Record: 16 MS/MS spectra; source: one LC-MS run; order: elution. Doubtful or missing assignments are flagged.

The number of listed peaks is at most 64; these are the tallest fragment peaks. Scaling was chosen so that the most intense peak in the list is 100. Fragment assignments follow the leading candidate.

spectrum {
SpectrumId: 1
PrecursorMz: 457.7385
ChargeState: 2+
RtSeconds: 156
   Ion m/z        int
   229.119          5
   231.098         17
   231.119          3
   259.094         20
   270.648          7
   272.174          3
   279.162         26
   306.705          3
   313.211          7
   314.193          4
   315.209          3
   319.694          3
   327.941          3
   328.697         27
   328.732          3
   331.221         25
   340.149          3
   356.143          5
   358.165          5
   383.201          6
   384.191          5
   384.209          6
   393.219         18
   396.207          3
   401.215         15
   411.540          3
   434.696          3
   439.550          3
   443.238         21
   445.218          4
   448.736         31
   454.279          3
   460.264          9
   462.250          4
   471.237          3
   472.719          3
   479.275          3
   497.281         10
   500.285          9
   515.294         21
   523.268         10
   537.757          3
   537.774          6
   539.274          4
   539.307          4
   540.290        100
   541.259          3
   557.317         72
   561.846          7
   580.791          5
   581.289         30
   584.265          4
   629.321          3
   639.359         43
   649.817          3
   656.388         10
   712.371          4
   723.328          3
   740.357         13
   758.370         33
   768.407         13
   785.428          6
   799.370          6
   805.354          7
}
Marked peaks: none
Top candidate: no peptide assigned

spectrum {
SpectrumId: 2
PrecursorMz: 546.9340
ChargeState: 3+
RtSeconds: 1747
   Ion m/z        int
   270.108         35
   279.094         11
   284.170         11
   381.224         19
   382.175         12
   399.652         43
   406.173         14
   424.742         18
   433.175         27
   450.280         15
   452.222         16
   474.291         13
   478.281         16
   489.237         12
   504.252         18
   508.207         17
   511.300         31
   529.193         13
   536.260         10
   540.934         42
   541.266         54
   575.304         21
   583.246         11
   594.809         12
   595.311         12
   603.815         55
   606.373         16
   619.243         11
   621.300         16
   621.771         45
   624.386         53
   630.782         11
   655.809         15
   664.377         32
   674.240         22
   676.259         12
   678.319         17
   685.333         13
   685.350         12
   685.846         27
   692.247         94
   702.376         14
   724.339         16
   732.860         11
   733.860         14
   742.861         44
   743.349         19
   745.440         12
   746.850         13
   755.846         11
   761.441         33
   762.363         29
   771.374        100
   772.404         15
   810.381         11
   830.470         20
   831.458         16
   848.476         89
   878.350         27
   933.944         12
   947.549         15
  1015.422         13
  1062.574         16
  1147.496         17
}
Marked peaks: 270.108 b(3), 284.170 y(2), 381.224 y(6)^2+, 424.742 y(7)^2+, 433.175 b(4), 478.281 internal-HLNL, 508.207 b(10)^2+, 511.300 y(4), 540.934 precursor-H2O^3+, 541.266 precursor-NH3^3+, 575.304 y(10)^2+, 594.809 y(11)-H2O^2+, 595.311 y(11)-NH3^2+, 603.815 y(11)^2+, 621.771 b(12)^2+, 624.386 y(5), 674.240 b(7)-H2O, 678.319 b(13)^2+, 685.350 y(12)^2+, 692.247 b(7), 733.860 y(13)-H2O^2+, 742.861 y(13)^2+, 746.850 b(14)^2+, 761.441 y(6), 762.363 y(14)-H2O^2+, 771.374 y(14)^2+, 830.470 y(7)-H2O, 831.458 y(7)-NH3, 848.476 y(7), 878.350 b(9), 947.549 y(8), 1015.422 b(10), 1062.574 y(9)
Top candidate: PGDYGSDVSHLNLHK
Confidence: 0.99
Other candidates: none
Modified residues: none | Explained intensity: 69%

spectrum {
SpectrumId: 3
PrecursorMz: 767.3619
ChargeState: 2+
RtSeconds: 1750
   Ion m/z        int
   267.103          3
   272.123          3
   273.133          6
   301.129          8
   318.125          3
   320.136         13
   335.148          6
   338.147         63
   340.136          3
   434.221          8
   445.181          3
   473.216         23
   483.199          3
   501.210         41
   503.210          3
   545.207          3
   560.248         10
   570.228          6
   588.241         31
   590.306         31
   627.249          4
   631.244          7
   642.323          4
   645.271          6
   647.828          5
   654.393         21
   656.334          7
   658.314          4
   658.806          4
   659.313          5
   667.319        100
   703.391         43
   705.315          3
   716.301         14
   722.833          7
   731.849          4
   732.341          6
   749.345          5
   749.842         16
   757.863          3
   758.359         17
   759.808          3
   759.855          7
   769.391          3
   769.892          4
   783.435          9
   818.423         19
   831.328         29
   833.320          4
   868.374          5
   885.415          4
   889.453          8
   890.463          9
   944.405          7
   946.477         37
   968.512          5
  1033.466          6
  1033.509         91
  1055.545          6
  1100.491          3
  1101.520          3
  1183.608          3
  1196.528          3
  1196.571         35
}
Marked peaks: none
Top candidate: unknown

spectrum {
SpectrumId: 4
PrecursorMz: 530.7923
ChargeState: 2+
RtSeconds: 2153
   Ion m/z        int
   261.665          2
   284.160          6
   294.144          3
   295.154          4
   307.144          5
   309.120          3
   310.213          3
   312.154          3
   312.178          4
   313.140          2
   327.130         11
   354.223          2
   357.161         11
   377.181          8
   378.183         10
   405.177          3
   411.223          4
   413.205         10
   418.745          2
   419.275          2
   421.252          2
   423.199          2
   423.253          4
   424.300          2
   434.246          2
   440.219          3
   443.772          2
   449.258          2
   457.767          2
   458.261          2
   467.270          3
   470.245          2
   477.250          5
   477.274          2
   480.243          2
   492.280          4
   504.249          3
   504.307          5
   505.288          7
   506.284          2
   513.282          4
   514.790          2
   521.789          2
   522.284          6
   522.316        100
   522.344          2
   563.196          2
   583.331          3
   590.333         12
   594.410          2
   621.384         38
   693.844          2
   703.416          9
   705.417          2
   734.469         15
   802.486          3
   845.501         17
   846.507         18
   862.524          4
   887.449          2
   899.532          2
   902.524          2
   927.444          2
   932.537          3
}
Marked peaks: 307.144 y(2), 357.161 b(3), 378.183 y(3), 470.245 b(4), 477.250 y(4), 583.331 b(5), 590.333 y(5), 703.416 y(6), 802.486 y(7), 899.532 y(8)
Top candidate: C(cam)PVILVAC(cam)K as its M+1 isotope
Confidence: 0.99
Other candidates: none
Modified residues: carbamidomethylation on C1 and carbamidomethylation on C8 | Explained intensity: 15%

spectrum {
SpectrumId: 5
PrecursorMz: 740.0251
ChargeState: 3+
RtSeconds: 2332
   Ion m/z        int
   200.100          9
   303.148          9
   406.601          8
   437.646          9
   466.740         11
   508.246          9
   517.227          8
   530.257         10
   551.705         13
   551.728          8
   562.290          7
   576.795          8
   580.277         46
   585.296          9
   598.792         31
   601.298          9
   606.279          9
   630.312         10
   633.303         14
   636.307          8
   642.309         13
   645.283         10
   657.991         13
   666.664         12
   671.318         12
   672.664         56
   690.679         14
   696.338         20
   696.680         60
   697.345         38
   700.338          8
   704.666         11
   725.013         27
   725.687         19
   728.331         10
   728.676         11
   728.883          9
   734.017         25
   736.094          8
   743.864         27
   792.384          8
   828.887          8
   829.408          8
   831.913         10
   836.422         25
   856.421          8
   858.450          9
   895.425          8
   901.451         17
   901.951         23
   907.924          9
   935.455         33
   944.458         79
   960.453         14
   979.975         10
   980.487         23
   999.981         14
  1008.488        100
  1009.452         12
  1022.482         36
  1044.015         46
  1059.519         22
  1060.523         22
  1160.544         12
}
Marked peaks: 508.246 y(4), 517.227 internal-SEK(cam)D, 530.257 b(10)^2+, 580.277 y(10)^2+, 598.792 b(11)^2+, 633.303 b(12)-H2O^2+, 636.307 y(5), 642.309 b(12)^2+, 672.664 y(18)^3+, 734.017 precursor-H2O^3+, 743.864 y(13)^2+, 836.422 y(14)^2+, 935.455 y(8), 944.458 y(16)^2+, 960.453 b(9), 979.975 y(17)^2+, 999.981 y(18)-NH3^2+, 1008.488 y(18)^2+, 1022.482 y(9), 1044.015 y(19)^2+, 1059.519 b(10), 1060.523 b(10) 13C
Top candidate: MAGASEK(cam)DIVHSGLEQTMEK
Confidence: 0.85
Other candidates: none
Modified residues: carbamidomethylation on K7 | Explained intensity: 54%

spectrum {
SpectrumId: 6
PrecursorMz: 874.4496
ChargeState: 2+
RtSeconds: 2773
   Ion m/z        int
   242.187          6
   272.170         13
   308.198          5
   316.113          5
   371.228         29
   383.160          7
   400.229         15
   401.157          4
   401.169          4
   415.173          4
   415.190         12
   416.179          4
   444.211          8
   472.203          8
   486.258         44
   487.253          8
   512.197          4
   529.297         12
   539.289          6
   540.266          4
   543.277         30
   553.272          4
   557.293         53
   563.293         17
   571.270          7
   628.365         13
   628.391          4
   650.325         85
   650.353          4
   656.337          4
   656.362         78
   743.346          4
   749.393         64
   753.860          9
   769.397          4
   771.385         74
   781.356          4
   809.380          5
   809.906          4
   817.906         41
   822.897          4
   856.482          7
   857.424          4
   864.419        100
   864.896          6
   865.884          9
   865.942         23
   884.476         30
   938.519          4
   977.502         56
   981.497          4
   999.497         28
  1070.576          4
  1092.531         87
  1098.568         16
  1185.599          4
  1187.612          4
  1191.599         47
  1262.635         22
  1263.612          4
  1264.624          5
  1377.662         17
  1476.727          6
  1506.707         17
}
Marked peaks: none
Top candidate: unassigned

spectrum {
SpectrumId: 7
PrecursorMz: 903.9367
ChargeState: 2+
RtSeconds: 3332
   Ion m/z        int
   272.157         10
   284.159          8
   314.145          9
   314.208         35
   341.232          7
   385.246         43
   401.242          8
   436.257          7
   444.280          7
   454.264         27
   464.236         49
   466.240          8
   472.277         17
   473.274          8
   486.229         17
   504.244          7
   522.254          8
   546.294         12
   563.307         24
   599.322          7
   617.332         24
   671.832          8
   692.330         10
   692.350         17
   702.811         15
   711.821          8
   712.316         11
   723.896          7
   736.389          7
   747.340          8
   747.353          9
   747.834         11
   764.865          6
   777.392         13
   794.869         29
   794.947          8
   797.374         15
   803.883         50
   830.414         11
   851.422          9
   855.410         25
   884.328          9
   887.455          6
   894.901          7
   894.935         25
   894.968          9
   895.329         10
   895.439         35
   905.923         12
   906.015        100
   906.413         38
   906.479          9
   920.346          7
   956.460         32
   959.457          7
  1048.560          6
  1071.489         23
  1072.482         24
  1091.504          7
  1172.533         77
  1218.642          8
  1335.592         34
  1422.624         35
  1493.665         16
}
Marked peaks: none
Top candidate: none found

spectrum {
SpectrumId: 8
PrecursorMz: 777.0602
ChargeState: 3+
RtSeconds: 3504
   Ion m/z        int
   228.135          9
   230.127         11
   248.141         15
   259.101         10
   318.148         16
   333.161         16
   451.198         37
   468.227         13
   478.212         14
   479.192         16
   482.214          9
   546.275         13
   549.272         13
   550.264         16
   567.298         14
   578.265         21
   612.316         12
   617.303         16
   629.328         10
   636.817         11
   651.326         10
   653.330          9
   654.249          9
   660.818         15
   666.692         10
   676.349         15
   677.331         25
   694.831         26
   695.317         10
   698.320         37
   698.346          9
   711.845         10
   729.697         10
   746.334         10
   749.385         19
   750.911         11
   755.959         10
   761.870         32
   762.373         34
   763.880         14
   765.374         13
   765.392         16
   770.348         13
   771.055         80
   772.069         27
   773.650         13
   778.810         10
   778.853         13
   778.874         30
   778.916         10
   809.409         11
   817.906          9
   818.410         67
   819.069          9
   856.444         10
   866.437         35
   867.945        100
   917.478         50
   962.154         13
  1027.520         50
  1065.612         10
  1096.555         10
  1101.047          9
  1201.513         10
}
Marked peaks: 248.141 a(2), 333.161 b(3), 478.212 b(4)-H2O, 479.192 b(4)-NH3, 578.265 b(5)-NH3, 617.303 y(10)^2+, 636.817 b(12)-H2O^2+, 660.818 y(11)^2+, 676.349 b(6)-H2O, 677.331 b(6)-NH3, 698.320 y(5), 761.870 y(13)^2+, 762.373 y(13)^2+ 13C, 771.055 precursor-H2O^3+, 809.409 y(14)-H2O^2+, 818.410 y(14)^2+, 867.945 y(15)^2+, 917.478 y(16)^2+, 1027.520 y(18)^2+, 1096.555 b(10), 1101.047 y(19)^2+
Top candidate: QFGYVVLTTSHGILDH(cam)EEAR
Confidence: 0.50
Other candidates: QFGYVVLTTSHGILDHE(cam)EAR (confidence 0.10); QFGYVVLTTSHGILDHEE(cam)AR (confidence 0.10)

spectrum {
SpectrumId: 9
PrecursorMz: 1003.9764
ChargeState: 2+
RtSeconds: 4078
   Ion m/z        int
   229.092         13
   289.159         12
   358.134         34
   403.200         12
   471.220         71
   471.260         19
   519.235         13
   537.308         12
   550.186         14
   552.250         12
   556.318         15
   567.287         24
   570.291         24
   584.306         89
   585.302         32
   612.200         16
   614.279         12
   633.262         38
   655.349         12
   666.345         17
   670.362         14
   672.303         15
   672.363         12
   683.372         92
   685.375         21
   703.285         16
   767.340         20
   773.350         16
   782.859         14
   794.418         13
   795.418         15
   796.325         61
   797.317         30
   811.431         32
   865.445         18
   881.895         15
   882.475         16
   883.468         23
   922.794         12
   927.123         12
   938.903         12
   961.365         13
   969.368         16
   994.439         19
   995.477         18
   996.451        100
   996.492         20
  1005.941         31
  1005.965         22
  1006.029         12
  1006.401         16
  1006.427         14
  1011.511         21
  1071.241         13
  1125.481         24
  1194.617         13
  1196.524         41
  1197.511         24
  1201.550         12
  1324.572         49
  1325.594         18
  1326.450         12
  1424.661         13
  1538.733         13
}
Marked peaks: 229.092 b(2), 358.134 b(3), 471.220 b(4), 567.287 b(5)-NH3, 584.306 b(5), 666.345 b(6)-NH3, 683.372 b(6), 794.418 b(7)-NH3, 811.431 b(7), 865.445 b(8)-NH3, 882.475 b(8), 995.477 precursor-NH3^2+, 996.451 y(8), 1011.511 b(9), 1125.481 y(9), 1196.524 y(10), 1324.572 y(11)
Top candidate: NNELIVQAENVYN(deam)DNTR
Confidence: 0.45
Other candidates: NNELIVQAEN(deam)VYNDNTR (confidence 0.25); NNELIVQAENVYNDN(deam)TR (confidence 0.10); NNELIVQAENVYNDNTR(cit) (confidence 0.10)

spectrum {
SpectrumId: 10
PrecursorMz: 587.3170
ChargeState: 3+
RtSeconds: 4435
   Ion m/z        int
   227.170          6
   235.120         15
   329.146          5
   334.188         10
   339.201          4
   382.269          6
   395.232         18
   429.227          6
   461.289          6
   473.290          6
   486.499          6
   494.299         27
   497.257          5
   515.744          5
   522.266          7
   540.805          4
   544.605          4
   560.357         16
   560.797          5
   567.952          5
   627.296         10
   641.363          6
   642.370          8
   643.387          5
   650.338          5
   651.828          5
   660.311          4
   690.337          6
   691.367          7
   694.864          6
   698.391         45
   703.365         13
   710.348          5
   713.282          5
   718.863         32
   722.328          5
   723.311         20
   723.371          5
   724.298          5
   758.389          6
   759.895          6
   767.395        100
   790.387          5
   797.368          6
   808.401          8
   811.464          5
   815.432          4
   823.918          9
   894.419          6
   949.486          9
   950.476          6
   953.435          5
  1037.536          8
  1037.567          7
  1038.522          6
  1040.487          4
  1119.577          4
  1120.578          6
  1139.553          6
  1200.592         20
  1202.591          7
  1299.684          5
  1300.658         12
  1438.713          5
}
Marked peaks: 235.120 internal-PH, 334.188 internal-PHV, 395.232 y(3), 461.289 b(4), 494.299 y(4), 560.357 b(5), 641.363 y(5), 650.338 y(11)^2+, 698.391 y(6), 710.348 y(12)-NH3^2+, 718.863 y(12)^2+, 723.311 internal-PHVYEN(-nh3), 758.389 y(13)-H2O^2+, 767.395 y(13)^2+, 811.464 y(7), 815.432 y(14)-NH3^2+, 823.918 y(14)^2+, 949.486 b(8), 1037.536 y(9), 1119.577 b(10), 1120.578 b(10) 13C, 1200.592 y(10), 1299.684 y(11)
Top candidate: LLPHVYEN(-nh3)IGFVFTK
Confidence: 0.70
Other candidates: none

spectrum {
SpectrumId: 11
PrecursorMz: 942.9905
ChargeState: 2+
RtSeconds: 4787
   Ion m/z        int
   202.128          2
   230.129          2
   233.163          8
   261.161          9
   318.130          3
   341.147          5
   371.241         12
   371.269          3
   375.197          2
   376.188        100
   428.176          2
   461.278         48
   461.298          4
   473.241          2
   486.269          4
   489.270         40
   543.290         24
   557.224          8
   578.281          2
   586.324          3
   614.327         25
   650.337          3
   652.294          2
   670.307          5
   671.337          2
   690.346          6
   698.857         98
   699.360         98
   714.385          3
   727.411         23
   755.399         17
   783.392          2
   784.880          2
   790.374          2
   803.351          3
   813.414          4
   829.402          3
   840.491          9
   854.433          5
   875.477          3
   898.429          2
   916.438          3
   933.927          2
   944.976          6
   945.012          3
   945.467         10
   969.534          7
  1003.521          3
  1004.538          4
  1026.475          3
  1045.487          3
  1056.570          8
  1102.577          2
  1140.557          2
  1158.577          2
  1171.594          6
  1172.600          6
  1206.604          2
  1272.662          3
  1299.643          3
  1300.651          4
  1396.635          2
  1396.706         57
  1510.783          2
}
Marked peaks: none
Top candidate: no confident match

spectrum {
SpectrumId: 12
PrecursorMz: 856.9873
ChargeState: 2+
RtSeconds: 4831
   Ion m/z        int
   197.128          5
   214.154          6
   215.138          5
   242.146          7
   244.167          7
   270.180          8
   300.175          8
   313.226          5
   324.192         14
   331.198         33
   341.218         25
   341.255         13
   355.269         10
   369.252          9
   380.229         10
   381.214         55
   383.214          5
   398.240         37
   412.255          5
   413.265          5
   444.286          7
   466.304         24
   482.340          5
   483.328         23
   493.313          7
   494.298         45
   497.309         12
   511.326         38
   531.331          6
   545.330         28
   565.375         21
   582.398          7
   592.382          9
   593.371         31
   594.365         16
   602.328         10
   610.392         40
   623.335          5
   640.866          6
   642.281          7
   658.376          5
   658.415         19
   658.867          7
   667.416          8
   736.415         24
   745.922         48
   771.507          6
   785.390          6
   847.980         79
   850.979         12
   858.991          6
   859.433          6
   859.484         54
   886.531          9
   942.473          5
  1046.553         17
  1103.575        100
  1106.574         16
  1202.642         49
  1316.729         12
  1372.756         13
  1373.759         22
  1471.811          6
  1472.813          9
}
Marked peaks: 197.128 internal-LT-H2O, 214.154 a(2), 215.138 internal-LT, 242.146 b(2), 244.167 y(2), 270.180 internal-IVG, 313.226 a(3), 324.192 b(3)-NH3, 331.198 y(3), 341.218 b(3), 369.252 internal-VGLV, 380.229 b(4)-H2O, 381.214 b(4)-NH3, 398.240 b(4), 444.286 y(4), 483.328 a(5), 493.313 b(5)-H2O, 494.298 b(5)-NH3, 511.326 b(5), 545.330 y(5), 582.398 a(6), 592.382 b(6)-H2O, 593.371 b(6)-NH3, 610.392 b(6), 658.376 y(12)^2+, 658.415 y(6), 667.416 b(7), 736.415 y(14)^2+, 771.507 y(7), 847.980 precursor-H2O^2+, 886.531 y(8), 942.473 b(9), 1046.553 y(9), 1103.575 y(10), 1202.642 y(11), 1372.756 y(13), 1471.811 y(14), 1472.813 y(14) 13C
Top candidate: QIVGLVGC(cam)DLLTISPK
Confidence: 0.75
Other candidates: none

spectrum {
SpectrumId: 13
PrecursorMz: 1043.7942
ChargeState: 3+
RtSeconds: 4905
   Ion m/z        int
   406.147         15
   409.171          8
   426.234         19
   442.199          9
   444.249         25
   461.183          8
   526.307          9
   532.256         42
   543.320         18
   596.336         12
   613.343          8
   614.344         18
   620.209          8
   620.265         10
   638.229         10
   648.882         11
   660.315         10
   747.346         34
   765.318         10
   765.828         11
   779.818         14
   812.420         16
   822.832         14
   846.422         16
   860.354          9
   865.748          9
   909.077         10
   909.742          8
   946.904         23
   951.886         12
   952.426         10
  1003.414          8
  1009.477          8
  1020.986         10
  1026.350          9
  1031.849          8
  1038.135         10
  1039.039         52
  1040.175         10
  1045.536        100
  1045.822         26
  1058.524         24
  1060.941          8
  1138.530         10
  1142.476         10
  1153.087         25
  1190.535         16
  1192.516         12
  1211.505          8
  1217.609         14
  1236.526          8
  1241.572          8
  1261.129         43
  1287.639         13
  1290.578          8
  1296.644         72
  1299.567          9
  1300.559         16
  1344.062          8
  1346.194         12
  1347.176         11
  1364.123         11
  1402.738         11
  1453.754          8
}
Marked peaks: 406.147 b(3), 532.256 y(4), 620.209 b(5)-H2O, 638.229 b(5), 660.315 y(5), 747.346 y(6), 846.422 y(7), 1003.414 b(8), 1038.135 precursor-NH3^3+, 1142.476 b(19)^2+, 1290.578 b(22)-H2O^2+, 1299.567 b(22)^2+
Top candidate: C(pyrocam)YVMTIHDIGC(cam)SH(ox)SVFTEFVSQPEMR
Confidence: 0.30
Other candidates: C(pyrocam)YVMTIH(ox)DIGC(cam)SHSVFTEFVSQPEMR (confidence 0.05)

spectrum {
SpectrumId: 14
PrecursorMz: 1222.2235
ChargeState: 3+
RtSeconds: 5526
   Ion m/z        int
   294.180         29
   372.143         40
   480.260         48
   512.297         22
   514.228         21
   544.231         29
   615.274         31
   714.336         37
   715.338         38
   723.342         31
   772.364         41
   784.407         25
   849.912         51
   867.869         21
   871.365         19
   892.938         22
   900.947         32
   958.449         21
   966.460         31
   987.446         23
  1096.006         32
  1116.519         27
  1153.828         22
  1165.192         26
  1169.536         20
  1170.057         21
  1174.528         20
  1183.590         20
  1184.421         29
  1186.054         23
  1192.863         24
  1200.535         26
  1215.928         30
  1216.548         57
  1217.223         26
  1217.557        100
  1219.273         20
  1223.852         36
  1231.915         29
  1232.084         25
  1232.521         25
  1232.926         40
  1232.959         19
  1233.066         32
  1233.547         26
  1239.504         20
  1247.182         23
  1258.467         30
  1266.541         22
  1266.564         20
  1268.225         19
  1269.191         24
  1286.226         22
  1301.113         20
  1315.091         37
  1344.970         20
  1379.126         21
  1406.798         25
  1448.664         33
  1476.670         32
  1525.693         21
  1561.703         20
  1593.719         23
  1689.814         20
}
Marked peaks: none
Top candidate: unidentified

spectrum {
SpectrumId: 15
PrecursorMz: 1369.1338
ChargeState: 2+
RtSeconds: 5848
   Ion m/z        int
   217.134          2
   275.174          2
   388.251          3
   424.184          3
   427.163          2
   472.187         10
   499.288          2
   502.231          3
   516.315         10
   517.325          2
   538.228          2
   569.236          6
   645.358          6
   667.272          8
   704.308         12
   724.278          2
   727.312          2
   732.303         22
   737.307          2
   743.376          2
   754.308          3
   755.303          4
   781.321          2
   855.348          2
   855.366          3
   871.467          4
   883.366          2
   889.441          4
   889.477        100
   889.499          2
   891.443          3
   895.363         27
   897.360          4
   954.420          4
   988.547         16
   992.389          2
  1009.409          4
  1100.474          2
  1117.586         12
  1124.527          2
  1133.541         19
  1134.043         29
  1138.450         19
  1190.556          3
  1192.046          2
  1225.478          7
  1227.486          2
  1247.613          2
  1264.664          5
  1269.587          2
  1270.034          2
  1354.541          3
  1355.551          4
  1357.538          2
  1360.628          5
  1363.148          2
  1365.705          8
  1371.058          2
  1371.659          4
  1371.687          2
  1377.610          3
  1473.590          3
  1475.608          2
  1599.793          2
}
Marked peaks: 275.174 y(2), 388.251 y(3), 424.184 internal-PYY, 472.187 b(4), 499.288 y(4)-NH3, 502.231 internal-PFEQ, 516.315 y(4), 538.228 internal-NPYY, 569.236 b(5), 645.358 y(5), 667.272 internal-PYYNE, 704.308 a(6), 732.303 b(6), 743.376 internal-PFEQIQ, 754.308 internal-PYYNES, 871.467 y(7)-H2O, 889.477 y(7), 895.363 b(7), 988.547 y(8), 992.389 b(8)-NH3, 1009.409 b(8), 1117.586 y(9), 1124.527 y(18)-H2O^2+, 1133.541 y(18)^2+, 1134.043 y(18)^2+ 13C, 1138.450 b(9), 1190.556 y(19)^2+, 1225.478 b(10), 1247.613 y(10)-NH3, 1264.664 y(10), 1354.541 b(11)-H2O, 1355.551 b(11)-H2O 13C, 1360.628 precursor-NH3^2+, 1365.705 y(11), 1473.590 b(12), 1599.793 y(13)
Top candidate: C(pyrocam)TLNPYYNESFTFEVPFEQIQK
Confidence: 0.70
Other candidates: none

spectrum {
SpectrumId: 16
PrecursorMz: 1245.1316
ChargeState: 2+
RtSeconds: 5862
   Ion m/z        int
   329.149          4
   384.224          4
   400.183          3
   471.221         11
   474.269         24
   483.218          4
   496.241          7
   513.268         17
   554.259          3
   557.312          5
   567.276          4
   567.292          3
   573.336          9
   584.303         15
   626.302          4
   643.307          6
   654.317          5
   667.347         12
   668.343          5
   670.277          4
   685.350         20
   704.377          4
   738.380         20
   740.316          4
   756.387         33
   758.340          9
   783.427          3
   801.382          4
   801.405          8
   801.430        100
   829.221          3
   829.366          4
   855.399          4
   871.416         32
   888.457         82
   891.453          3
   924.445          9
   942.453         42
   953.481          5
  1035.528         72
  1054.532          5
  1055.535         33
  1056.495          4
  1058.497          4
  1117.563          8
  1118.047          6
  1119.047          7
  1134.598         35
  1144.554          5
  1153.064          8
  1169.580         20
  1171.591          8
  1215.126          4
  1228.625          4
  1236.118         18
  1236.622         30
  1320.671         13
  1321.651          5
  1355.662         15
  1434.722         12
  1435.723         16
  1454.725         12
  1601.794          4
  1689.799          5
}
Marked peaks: none
Top candidate: none found

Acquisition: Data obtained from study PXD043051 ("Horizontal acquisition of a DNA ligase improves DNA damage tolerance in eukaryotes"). The sample under study is from Adineta vaga. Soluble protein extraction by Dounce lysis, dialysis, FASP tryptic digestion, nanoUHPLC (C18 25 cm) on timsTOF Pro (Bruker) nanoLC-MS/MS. Recorded for this sample: material: whole animal soluble protein extract. Digested with trypsin. These spectra were measured on timsTOF Pro.